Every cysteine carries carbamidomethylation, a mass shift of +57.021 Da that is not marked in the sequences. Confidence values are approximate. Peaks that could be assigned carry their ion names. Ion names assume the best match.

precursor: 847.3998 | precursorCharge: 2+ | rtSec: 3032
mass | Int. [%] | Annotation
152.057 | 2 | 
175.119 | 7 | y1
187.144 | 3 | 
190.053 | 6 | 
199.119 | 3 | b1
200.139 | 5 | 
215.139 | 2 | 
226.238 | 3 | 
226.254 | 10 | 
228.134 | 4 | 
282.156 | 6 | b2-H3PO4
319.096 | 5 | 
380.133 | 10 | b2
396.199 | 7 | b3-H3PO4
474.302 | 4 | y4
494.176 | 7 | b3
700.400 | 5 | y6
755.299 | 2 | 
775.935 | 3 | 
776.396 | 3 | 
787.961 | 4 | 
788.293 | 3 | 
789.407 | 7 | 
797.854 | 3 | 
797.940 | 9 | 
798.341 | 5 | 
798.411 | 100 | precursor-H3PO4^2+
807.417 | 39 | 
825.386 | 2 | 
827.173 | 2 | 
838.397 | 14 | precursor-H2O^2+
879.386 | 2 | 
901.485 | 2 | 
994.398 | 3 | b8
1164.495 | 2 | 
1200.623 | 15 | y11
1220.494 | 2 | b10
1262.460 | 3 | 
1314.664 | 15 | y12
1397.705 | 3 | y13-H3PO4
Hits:
1. (ac)-RT(ph)NPTTSNPEVSIR: confident, 99%
Molecular formula: C66H113N22O28P
Theoretical neutral mass: 1692.7832 Da
Bond coverage: 6 of 13
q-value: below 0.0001
Observed mass: 1692.785 Da
Residues the ladder does not order: P4-N8, P9-E10, V11-I13

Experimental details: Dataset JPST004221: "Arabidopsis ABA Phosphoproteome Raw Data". This sample is of Arabidopsis thaliana origin. Sample conditions: strain: Col-0; genotype: wild type; material: shoot; treatment: abscisic acid (ABA); dose: 50 µM; time: 90 min; extract: phosphopeptide enrichment (HAMMOC). Proteins were subjected to digestion with trypsin. For these measurements the instrument was Q Exactive and fragmentation was done by HCD.